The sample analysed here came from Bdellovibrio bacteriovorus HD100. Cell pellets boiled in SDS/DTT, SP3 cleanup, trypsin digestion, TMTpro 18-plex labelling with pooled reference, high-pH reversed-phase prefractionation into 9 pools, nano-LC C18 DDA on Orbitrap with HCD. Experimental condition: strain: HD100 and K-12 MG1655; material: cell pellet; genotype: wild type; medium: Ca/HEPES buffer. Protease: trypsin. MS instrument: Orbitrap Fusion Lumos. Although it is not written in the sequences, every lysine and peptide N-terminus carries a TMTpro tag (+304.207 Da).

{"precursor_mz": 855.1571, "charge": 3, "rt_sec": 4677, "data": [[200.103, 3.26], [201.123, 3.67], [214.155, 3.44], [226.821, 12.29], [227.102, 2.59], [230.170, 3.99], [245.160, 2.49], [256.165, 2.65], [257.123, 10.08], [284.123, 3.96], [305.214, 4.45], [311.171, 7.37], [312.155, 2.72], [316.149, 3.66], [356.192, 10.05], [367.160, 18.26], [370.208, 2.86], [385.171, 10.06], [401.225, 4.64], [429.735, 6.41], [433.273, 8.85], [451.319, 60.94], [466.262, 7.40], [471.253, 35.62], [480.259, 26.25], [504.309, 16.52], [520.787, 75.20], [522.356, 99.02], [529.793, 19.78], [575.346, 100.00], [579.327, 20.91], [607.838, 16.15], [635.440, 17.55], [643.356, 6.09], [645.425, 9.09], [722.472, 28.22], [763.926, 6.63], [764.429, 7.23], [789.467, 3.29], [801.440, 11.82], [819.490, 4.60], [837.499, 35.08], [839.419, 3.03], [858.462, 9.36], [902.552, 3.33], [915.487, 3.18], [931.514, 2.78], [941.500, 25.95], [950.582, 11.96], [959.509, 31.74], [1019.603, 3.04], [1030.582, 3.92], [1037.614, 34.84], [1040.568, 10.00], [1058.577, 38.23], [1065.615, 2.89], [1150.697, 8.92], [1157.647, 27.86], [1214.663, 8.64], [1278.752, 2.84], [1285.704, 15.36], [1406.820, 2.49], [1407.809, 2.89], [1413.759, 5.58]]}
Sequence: QAAPEGTVVGAQISIDSLAK (99%)
PTMs: only the fixed ones | Theoretical neutral mass: 2562.4514 Da | Precursor mass error: -0.8 ppm | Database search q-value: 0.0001 | Protein's organism: Bdellovibrio bacteriovorus | Observed mass: 2562.449 Da | Residues whose order the peaks leave open: P4-E5
Matched peaks: 200.103 = AQ internal, 201.123 = TV internal, 227.102 = PE internal, 256.165 = VVG internal, 257.123 = GAQ internal, 284.123 = PEG internal, 305.214 = whole tag, 316.149 = SID internal, 356.192 = VGAQ internal, 370.208 = GAQI internal, 385.171 = PEGT internal, 433.273 = b1, 451.319 = y1, 504.309 = b2, 522.356 = y2, 575.346 = b3, 635.440 = y3, 722.472 = y4, 801.440 = b5, 819.490 = y5-H2O, 837.499 = y5, 858.462 = b6, 931.514 = a7, 941.500 = b7-H2O, 950.582 = y6, 959.509 = b7, 1019.603 = y7-H2O, 1030.582 = y18 2+, 1037.614 = y7, 1040.568 = b8-H2O, 1058.577 = b8, 1150.697 = y8, 1157.647 = b9, 1214.663 = b10, 1278.752 = y9, 1285.704 = b11, 1406.820 = y11, 1413.759 = b12